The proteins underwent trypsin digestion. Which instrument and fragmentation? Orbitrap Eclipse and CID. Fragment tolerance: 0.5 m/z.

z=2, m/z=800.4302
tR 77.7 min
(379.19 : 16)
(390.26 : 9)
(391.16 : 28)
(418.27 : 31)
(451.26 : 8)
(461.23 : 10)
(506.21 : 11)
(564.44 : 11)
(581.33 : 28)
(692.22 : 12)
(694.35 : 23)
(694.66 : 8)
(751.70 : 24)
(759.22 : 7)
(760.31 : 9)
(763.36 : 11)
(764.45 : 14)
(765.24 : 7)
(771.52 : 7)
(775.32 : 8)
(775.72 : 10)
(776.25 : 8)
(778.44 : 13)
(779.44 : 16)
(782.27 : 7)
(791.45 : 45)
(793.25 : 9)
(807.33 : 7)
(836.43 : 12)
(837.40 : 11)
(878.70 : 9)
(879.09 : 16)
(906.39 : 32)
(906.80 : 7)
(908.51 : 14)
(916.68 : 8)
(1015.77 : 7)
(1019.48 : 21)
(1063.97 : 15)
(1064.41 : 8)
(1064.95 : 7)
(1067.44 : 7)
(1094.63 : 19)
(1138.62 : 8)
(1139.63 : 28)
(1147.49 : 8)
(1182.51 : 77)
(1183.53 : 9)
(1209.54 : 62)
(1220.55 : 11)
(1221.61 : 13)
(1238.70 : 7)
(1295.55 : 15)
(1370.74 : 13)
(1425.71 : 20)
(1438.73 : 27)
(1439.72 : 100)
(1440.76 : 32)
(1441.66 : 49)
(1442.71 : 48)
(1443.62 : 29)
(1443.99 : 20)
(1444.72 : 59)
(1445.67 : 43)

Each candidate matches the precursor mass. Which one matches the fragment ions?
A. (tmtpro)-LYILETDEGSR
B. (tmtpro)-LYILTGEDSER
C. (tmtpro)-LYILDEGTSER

(B)
Matched b and y fragment ions: 9 for A, 15 for B and 11 for C.

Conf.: near certain, 99%
Fragment matches: a1+ at 390.26; y3+ at 391.16; b1+ at 418.27; y4+ at 506.21; b2+ at 581.33; y6+ at 692.22; b3+ at 694.35; y7-H2O+ at 775.32; y7-NH3+ at 776.25; a4+ at 779.44; precursor-H2O++ at 791.45; y7+ at 793.25; y8+ at 906.39; b5+ at 908.51; y9+ at 1019.48; b7+ at 1094.63; y10+ at 1182.51; y10+ 13C at 1183.53; b8+ at 1209.54; b10+ at 1425.71